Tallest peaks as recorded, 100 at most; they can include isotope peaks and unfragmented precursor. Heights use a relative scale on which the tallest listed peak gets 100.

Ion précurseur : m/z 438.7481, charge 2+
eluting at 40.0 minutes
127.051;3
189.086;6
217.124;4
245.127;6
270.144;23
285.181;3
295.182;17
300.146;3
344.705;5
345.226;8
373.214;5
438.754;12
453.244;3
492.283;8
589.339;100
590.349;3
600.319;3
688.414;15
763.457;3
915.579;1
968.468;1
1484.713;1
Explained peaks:
189.086 → b(2)
245.127 → int PF
270.144 → b(3)-H2O
295.182 → y(5)++
344.705 → y(6)++
345.226 → y(3)
438.754 → precursor++
492.283 → y(4)
589.339 → y(5)
590.349 → y(5) isotope
688.414 → y(6)
Likeliest peptide: TSVPFLGR
P(correct): 0.99
PTMs: none | Molecular formula: C40H65N11O11 | Mass error: -5.5 ppm | Cleavages seen: 4 of 7 | Neutral mass: 875.482 Da

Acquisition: Protease: trypsin.